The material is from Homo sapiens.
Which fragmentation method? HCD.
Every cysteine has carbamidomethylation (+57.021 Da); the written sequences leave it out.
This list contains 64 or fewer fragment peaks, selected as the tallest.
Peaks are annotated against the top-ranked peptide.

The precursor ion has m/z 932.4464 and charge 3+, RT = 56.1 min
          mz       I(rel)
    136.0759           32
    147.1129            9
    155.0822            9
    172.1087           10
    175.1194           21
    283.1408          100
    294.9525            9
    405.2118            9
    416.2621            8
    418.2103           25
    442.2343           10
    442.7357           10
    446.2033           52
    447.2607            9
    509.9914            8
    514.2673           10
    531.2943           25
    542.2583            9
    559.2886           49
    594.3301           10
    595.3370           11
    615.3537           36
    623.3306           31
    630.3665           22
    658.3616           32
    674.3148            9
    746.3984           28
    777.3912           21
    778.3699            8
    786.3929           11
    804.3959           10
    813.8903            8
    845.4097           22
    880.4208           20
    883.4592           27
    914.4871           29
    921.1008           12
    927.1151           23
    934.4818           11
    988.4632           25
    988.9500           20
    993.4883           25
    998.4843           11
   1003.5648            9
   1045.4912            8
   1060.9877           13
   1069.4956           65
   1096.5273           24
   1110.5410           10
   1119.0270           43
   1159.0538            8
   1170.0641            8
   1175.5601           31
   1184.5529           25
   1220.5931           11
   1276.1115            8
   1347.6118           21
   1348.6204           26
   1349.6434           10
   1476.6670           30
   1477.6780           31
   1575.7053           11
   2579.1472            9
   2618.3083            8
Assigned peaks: [(136.08, "imm. Y"), (155.08, "b2"), (175.12, "y1"), (283.14, "b3"), (405.21, "int QYL"), (416.26, "y3"), (418.21, "a4"), (442.23, "y7^2+"), (442.74, "y7^2+ M+1"), (446.20, "b4"), (531.29, "a5"), (542.26, "b5-NH3"), (559.29, "b5"), (615.35, "y5"), (630.37, "a6"), (658.36, "b6"), (674.31, "y11^2+"), (746.40, "y6"), (804.40, "b7-NH3"), (883.46, "y7"), (998.48, "y8"), (1060.99, "y18-NH3^2+"), (1069.50, "y18^2+"), (1119.03, "y19^2+"), (1175.56, "y20^2+"), (1184.55, "y10"), (1220.59, "b11"), (1347.61, "y11"), (1348.62, "y11 M+1"), (1349.64, "y23^2+"), (1476.67, "y12"), (1477.68, "y12 M+1"), (1575.71, "y13")]
Shortlist:
#1 PGQYLVYNGDLVEYDADHMAQLQR (0.99)
Formula: C123H183N33O40S
Monoisotopic mass: 2794.3021 Da
Precursor error: +5.5 ppm
Explained intensity: 66%
From protein: Exocyst complex component 8 (EXOC8, Q8IYI6)
Location: 179-202
Taxon: Homo sapiens
Measured neutral mass: 2794.317 Da
Order not shown by the fragments: Y7-L11, D15-A16, A20-Q21, L22-Q23